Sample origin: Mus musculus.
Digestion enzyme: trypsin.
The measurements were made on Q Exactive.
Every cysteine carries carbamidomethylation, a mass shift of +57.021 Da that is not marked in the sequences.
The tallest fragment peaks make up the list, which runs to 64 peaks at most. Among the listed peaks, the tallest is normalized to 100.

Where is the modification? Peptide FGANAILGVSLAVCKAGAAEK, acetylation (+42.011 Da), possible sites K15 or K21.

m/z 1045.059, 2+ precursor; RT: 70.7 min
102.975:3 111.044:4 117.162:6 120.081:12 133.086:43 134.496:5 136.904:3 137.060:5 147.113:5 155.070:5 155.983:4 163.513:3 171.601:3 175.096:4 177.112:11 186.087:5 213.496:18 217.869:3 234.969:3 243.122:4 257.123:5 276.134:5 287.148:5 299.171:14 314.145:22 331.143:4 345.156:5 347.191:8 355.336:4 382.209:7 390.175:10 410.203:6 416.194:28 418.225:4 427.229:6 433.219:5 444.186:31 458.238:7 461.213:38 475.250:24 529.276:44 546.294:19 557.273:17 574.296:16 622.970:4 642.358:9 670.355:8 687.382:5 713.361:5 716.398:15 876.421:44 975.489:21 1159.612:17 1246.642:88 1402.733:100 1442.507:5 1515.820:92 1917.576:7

The assignment to K15 agrees with y1+ at 147.113, y3+ at 347.191 and y5+ at 475.250, while the assignment to K21 does not. The modification is located at K15, i.e. FGANAILGVSLAVCK(ac)AGAAEK.

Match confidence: 0.99
Peak assignments:
147.11  y1+
347.19  y3+
418.23  y4+
475.25  y5+
716.40  y7+
876.42  y8+
975.49  y9+
1159.61  y11+
1246.64  y12+
1402.73  y14+
1515.82  y15+
276.13  b3+
390.18  b4+
461.21  b5+
574.30  b6+
687.38  b7+
444.19  b5-NH3+
557.27  b6-NH3+
670.36  b7-NH3+
433.22  a5+
186.09  int AN
257.12  int ANA
299.17  int NAI
314.15  int GANA
331.14  int CK(ac)
120.08  F immonium